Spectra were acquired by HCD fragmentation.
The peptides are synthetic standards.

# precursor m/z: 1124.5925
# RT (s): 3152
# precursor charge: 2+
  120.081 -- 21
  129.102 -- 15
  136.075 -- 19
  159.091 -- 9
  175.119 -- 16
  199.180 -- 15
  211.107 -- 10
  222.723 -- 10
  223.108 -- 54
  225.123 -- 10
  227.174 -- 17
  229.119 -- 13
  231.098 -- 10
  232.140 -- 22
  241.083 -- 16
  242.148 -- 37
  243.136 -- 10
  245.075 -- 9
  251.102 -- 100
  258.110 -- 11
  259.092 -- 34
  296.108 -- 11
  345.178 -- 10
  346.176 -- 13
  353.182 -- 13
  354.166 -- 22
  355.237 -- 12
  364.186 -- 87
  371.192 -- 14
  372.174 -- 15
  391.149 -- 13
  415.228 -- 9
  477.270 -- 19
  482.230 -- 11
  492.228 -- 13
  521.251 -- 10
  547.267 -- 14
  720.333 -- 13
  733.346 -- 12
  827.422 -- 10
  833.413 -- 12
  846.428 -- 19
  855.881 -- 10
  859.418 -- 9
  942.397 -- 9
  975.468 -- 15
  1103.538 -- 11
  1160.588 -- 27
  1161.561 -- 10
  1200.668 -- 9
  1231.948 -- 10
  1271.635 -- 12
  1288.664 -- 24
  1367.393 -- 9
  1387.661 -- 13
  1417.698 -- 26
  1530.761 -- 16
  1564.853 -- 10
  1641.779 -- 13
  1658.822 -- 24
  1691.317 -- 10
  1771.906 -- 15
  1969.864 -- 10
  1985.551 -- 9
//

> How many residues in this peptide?
18 amino acid residues.

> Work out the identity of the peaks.
m/z 175.119: y1 +R
m/z 232.140: y2 +G
m/z 547.267: y4 +WE
m/z 733.346: y5 +W
m/z 846.428: y6 +L
m/z 975.468: y7 +E
m/z 1160.588: y9 +GK
m/z 1288.664: y10 +Q
m/z 1417.698: y11 +E
m/z 1530.761: y12 +L
m/z 1658.822: y13 +Q
m/z 1771.906: y14 +L
m/z 251.102: b2 +SY
m/z 364.186: b3 +I
m/z 477.270: b4 +I
m/z 1271.635: y10-NH3
m/z 1641.779: y13-NH3
m/z 346.176: b3-H2O
m/z 223.108: a2
m/z 199.180: internal II-CO
m/z 225.123: internal LE-H2O
m/z 227.174: internal II
m/z 242.148: internal LQ
m/z 243.136: internal LE
m/z 258.110: internal EQ
m/z 353.182: internal QLE-H2O
m/z 355.237: internal ILQ
m/z 371.192: internal QLE
m/z 136.075: imm Y
m/z 159.091: imm W

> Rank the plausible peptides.
#1 SYIILQLEQGKELWWEGR - 99%

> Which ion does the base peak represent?
m/z 251.102 = b2; the first 2 residues (SY), charge 1+.

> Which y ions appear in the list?
y1, y2, y4, y5, y6, y7, y9, y10, y11, y12, y13 and y14.

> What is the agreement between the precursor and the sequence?
Against the calculated m/z of 1124.5917, the error is +0.7 ppm.

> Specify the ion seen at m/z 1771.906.
That's y14 at m/z 1771.906, in other words the last 14 residues (LQLEQGKELWWEGR), charge 1+.